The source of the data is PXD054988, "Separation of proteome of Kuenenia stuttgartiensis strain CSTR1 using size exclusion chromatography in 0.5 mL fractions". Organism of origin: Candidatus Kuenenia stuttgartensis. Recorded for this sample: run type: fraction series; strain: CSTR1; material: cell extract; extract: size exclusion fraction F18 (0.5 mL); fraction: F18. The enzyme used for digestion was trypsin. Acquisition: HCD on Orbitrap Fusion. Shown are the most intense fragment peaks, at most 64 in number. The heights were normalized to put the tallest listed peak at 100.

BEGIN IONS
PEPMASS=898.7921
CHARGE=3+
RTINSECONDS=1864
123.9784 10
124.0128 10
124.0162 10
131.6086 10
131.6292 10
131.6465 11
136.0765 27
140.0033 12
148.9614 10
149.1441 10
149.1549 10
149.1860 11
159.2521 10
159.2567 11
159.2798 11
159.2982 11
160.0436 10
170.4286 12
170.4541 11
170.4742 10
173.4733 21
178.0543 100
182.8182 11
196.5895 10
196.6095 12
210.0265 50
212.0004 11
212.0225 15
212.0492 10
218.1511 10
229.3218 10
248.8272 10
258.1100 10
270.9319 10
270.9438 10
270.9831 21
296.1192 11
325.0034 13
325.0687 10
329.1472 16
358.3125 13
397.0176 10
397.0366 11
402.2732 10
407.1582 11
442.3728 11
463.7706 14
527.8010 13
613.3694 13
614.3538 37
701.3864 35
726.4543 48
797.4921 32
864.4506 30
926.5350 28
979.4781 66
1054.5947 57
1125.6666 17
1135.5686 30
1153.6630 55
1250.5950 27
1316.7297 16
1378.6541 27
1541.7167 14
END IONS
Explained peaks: 218.1511 y(2) +AK | 402.2732 y(4) +AL | 614.3538 y(6) +PD | 701.3864 y(7) +S | 864.4506 y(8) +Y | 979.4781 y(9) +D | 1135.5686 y(11) +GV | 1250.5950 y(12) +D | 1378.6541 y(14) +GA | 1541.7167 y(15) +Y | 613.3694 b(5) | 726.4543 b(6) +I | 797.4921 b(7) +A | 926.5350 b(8) +E | 463.7706 b(8)++ | 1054.5947 b(9) +Q | 527.8010 b(9)++ | 1153.6630 b(10) +V | 1316.7297 b(11) +Y | 1125.6666 a(10) | 258.1100 int EQ | 329.1472 int AEQ | 407.1582 int YGAD | 136.0765 Y immonium
Putative peptide: TRIELIAEQVYGADGVDYSPDALAK
Estimated probability: 99%
Modifications: none
Molecular formula: C119H188N30O41
Theoretical neutral mass: 2693.3548 Da
Share of listed intensity explained: 53%
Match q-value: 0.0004
Source protein: Formate--tetrahydrofolate ligase (ftsH, Q1PUK7)
Measured neutral mass: 2693.354 Da
Residues whose order the peaks leave open: T1-L5, G12-A13, G15-V16, P20-D21, A22-L23, A24-K25